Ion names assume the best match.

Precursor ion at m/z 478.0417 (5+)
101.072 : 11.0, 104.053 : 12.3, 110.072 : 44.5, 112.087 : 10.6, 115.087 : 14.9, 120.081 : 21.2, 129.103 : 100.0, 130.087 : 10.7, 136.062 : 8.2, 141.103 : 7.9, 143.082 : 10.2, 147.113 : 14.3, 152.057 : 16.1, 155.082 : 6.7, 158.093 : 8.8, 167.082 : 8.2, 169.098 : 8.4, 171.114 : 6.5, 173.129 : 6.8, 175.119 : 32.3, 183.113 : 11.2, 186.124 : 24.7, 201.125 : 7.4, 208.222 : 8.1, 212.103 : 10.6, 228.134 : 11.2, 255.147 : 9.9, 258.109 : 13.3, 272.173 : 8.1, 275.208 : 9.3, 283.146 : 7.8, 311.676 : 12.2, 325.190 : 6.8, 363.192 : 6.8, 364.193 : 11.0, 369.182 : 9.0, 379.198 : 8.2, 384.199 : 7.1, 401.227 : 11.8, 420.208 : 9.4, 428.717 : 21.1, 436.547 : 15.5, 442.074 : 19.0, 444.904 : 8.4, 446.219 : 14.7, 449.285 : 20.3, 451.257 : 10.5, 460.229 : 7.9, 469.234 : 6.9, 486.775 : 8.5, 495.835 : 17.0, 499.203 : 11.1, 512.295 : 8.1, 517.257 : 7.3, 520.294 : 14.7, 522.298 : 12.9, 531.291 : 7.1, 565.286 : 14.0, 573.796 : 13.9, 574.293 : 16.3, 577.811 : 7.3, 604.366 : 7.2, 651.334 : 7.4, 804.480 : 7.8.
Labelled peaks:
mz,ion
175.119,y1
272.173,y2
451.257,y8^2
486.775,y9^2
522.298,y10^2
158.093,y1-17
255.147,y2-17
577.811,y11-17^2
101.072,Imm-Q
104.053,Imm-M
112.087,Imm-R-17
Rank 1: KNS(ph)VAGPGPNAAAQAAVTAAMRPR
Confidence in the match: 0.60
Precursor neutral mass: 2385.172 Da

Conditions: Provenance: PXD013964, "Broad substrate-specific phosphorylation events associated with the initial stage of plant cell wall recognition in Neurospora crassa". The sample was obtained from Neurospora crassa. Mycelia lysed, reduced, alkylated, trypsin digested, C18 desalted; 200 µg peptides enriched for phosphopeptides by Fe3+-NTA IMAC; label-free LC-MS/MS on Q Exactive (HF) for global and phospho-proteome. Sample conditions: strain: FGSC 2489; genotype: wild type; medium: Vogel's salts, pre-grown on 2% sucrose; treatment: D-glucose; dose: 2 mM; time: 2 minute; extract: IMAC phosphopeptide enrichment. The enzyme used for digestion was trypsin.